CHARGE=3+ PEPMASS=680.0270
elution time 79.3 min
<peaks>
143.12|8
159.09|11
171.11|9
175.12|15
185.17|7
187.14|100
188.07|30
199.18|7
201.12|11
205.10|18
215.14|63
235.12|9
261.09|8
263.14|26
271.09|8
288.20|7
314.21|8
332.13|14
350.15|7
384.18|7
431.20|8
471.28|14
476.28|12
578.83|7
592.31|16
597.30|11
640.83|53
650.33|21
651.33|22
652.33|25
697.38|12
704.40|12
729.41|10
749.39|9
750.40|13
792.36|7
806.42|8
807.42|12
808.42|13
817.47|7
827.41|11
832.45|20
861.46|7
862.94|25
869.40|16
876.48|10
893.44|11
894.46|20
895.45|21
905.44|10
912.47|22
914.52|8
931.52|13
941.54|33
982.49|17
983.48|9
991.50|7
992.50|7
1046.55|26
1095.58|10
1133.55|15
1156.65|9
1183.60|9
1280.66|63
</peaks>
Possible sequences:
1. TLVAMELPHN(deam)VSSAEAVLR | 0.99
Elemental formula: C88H148N24O29S | Monoisotopic mass: 2037.0565 Da | Precursor mass error: +1.3 ppm | Share of listed intensity explained: 49% | Backbone bonds with an ion: 11 of 18 | Taxon: Homo sapiens | Order not shown by the fragments: T1-L2, M5-E6, S12-V17
Peak labels: 143.12 [internal VA-CO] | 171.11 [internal VA] | 175.12 [y1] | 187.14 [a2] | 215.14 [b2] | 235.12 [internal PH] | 261.09 [internal ME] | 288.20 [y2] | 314.21 [b3] | 332.13 [internal AME] | 350.15 [internal PHN(deam)] | 431.20 [internal VAME] | 592.31 [y11++] | 640.83 [y12++] | 697.38 [y13++] | 827.41 [y15++] | 832.45 [y8] | 862.94 [y16++] | 912.47 [y17++] | 931.52 [y9] | 1046.55 [y10] | 1183.60 [y11] | 1280.66 [y12]

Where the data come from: The sample material stems from Homo sapiens. Sample conditions: material: lung tissue; clinical group: lung adenocarcinoma tumor; method: nanoLC-MS/MS, Q Exactive Plus, data-dependent, label-free. Fragmented using HCD.